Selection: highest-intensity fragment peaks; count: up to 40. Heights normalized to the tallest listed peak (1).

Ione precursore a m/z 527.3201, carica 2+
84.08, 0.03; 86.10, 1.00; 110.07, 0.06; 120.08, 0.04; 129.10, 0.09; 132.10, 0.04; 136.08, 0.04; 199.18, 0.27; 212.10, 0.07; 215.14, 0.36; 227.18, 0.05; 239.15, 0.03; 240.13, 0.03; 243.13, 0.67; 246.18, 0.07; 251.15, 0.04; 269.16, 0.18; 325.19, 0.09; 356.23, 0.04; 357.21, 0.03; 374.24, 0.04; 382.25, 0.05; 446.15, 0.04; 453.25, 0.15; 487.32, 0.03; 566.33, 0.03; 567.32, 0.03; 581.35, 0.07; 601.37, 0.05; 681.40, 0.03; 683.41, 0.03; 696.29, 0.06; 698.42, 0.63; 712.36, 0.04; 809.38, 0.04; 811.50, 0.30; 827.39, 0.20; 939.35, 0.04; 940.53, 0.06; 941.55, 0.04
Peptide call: IELPNIQKV (0.99)
Mods: none | Chemical formula: C48H84N12O14 | Theoretical neutral mass: 1052.6230 Da | Error: +2.5 ppm | Matched intensity: 69% | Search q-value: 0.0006 | Protein: Ubiquitin carboxyl-terminal hydrolase 11 (USP11, P51784) | Residues: 184-192 | Residues the ladder does not order: I1-E2, K8-V9
Fragment matches: imm. L/I 86.10 | b2 243.13 | y6 698.42 | a2 215.14 | y7 811.50 | internal PNIQ 453.25 | internal LPN 325.19 | internal PN 212.10 | y2 246.18 | y5 601.37 | y3 374.24 | y3-H2O 356.23 | y4 487.32 | imm. K-NH3 84.08 | y3-NH3 357.21 | y6-NH3 681.40

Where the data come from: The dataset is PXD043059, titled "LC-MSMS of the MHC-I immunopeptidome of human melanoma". Source species: Homo sapiens. Digestion protocol: none (no protease). The data come from orbitrap.